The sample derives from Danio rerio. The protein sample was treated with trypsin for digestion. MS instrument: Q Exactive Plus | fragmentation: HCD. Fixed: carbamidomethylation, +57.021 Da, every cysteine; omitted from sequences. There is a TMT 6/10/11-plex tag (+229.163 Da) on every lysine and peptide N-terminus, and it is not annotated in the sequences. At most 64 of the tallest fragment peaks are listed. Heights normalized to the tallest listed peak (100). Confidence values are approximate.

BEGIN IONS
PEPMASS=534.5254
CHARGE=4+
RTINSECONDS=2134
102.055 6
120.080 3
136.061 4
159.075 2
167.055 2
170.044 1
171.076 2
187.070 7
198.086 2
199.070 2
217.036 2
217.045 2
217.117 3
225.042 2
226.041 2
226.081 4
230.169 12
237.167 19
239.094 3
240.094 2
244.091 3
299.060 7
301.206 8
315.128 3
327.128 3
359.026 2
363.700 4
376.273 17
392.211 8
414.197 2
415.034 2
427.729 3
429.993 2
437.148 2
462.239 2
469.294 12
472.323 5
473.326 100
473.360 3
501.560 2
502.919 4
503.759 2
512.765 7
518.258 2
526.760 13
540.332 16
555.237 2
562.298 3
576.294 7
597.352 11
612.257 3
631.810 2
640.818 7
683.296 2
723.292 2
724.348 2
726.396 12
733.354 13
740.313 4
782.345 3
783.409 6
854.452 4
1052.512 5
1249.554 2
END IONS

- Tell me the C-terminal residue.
  K, that is, lysine.

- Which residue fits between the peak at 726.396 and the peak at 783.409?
  Difference 57.013, in line with glycine (G) (residue mass 57.021).

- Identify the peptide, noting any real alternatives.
  APAAGEGAS[Phospho]EVENAVPK
Est. probability: 99%

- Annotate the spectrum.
  102.055: imm. E
159.075: internal GE-CO
187.070: internal GE
226.081: internal EN-H2O
230.169: tag ion
237.167: y2^2+
244.091: internal EN
301.206: b1
315.128: internal ENA
376.273: y1
414.197: internal VENA
469.294: b3
473.326: y2
540.332: b4
597.352: b5
726.396: b6
783.409: b7
854.452: b8
1052.512: b10-H3PO4
1249.554: b11